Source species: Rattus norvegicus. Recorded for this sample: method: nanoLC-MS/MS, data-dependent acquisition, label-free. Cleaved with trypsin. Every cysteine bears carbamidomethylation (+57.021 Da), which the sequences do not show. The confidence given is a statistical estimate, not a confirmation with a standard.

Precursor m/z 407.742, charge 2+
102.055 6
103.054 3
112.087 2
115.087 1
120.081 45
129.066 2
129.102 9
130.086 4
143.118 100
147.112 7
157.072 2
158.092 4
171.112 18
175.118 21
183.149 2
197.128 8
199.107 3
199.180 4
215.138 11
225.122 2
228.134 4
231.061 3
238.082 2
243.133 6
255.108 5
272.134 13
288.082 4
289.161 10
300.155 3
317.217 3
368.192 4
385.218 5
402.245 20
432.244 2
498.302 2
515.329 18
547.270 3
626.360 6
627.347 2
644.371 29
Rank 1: GIEILNR - 0.99
Modifications: none | Chemical formula: C35H63N11O11 | Calculated mass: 813.4709 Da | Matched intensity: 71% | Cleavages seen: 5 of 6 | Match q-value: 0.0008 | Observed mass: 813.469 Da
Peak assignments: {"immonium E": 102.055, "immonium R-NH3": 112.087, "a2": 143.118, "y1-NH3": 158.092, "b2": 171.112, "y1": 175.118, "internal IE-CO": 215.138, "internal IE-H2O": 225.122, "internal LN": 228.134, "internal IE": 243.133, "y2-NH3": 272.134, "y2": 289.161, "b3": 300.155, "y3-NH3": 385.218, "y3": 402.245, "y4-NH3": 498.302, "y4": 515.329, "y5-H2O": 626.360, "y5-NH3": 627.347, "y5": 644.371}